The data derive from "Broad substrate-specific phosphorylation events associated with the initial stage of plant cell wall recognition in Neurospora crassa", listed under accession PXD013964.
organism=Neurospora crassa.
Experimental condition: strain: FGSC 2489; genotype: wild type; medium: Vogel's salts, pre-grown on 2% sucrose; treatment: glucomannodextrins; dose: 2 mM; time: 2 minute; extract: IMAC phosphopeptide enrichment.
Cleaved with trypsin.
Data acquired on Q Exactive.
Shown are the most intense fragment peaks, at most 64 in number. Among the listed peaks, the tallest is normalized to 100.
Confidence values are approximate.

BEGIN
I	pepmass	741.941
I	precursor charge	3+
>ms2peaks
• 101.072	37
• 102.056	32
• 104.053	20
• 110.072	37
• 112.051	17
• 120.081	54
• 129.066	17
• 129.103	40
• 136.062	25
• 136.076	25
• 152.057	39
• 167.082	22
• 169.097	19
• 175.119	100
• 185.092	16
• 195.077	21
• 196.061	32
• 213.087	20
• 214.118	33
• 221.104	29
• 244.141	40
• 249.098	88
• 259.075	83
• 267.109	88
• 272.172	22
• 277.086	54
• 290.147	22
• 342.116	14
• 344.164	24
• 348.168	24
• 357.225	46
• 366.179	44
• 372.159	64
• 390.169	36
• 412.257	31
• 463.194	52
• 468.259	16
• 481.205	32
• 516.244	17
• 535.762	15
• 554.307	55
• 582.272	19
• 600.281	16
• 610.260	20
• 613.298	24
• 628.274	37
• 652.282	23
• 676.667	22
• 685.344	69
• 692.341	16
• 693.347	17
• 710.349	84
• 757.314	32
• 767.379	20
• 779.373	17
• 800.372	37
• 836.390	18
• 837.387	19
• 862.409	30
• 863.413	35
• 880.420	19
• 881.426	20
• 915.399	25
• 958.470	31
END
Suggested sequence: EHVDFEQNNDDMS[Phospho]QIS[Phospho]R, probability 99%
Molecular formula: C83H128N26O40P2S
Theoretical neutral mass: 2222.7977 Da
Explained intensity: 39%
Protein match: Chromo domain-containing protein (NCU06696, Q1K742)
Organism: Neurospora crassa
Residues the ladder does not order: E1-H2, Q7-I15
Marked peaks: 175.119 -> y1, 249.098 -> b2-H2O, 267.109 -> b2, 120.081 -> immonium F, 463.194 -> b4-H2O, 357.225 -> y3-H3PO4, 366.179 -> b3, 244.141 -> y2-H3PO4, 110.072 -> immonium H, 101.072 -> immonium Q, 628.274 -> b5, 481.205 -> b4, 757.314 -> b6, 102.056 -> a1, 348.168 -> b3-H2O, 652.282 -> y5-H3PO4, 104.053 -> immonium M, 610.260 -> b5-H2O, 600.281 -> a5, 342.116 -> y2